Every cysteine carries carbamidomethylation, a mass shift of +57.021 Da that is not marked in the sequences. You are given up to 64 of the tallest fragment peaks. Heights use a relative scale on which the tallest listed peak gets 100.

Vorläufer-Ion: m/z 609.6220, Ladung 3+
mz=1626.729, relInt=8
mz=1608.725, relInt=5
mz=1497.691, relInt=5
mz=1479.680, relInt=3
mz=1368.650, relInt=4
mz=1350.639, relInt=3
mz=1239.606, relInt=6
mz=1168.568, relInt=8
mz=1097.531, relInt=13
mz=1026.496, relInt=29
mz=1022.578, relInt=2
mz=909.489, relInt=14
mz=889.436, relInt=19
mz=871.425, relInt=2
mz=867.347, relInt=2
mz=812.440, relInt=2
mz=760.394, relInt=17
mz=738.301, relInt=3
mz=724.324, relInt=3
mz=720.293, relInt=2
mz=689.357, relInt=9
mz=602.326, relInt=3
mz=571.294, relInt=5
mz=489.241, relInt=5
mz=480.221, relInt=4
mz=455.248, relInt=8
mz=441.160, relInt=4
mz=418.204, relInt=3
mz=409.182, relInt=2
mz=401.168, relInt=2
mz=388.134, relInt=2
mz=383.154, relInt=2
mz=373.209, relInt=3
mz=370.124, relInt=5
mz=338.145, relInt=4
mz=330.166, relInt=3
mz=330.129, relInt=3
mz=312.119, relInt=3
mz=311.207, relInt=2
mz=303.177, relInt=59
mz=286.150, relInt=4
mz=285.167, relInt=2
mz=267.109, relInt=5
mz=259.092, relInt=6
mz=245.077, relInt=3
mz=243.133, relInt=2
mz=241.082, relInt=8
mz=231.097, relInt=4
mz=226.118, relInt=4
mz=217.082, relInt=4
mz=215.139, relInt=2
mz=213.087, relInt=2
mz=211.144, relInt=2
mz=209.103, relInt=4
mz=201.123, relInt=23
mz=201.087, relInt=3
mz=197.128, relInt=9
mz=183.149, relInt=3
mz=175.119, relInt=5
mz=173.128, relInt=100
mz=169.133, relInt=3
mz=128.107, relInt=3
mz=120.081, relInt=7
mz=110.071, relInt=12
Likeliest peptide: SLEEEAAAHEASLADQR 0.99
PTMs: none
Molecular formula: C74H119N23O31
Theoretical neutral mass: 1825.8442 Da
Precursor error: -0.0 ppm
Share of listed intensity explained: 81%
Precursor neutral mass: 1825.844 Da
Fragment ions:
  175.119 y1
  303.177 y2
  418.204 y3
  489.241 y4
  602.326 y5
  689.357 y6
  760.394 y7
  889.436 y8
  1026.496 y9
  1097.531 y10
  1168.568 y11
  1239.606 y12
  1368.650 y13
  1497.691 y14
  1626.729 y15
  201.123 b2
  330.166 b3
  285.167 y2-18
  286.150 y2-17
  871.425 y8-18
  1350.639 y13-18
  1479.680 y14-18
  1608.725 y15-18
  173.128 a2
  201.087 internal EA
  209.103 internal AH
  215.139 internal LE-28
  231.097 internal EE-28
  241.082 internal EE-18
  243.133 internal LE
  259.092 internal EE
  267.109 internal HE
  312.119 internal EEA-18
  330.129 internal EEA
  338.145 internal AHE
  370.124 internal EEE-18
  388.134 internal EEE
  401.168 internal EEAA
  409.182 internal AAHE
  110.071 imm(H)

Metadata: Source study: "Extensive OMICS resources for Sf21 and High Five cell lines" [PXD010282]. The study covers Spodoptera frugiperda and Trichoplusia ni. Sample details: strain: Sf21; material: cells; extract: tryptic peptides, high pH reversed-phase prefractionated; method: MaxQuant Andromeda peak list, HCD FTMS. The protein sample was treated with trypsin for digestion. Multiply charged fragments may be listed at their singly charged m/z, since the data were charge-deconvoluted.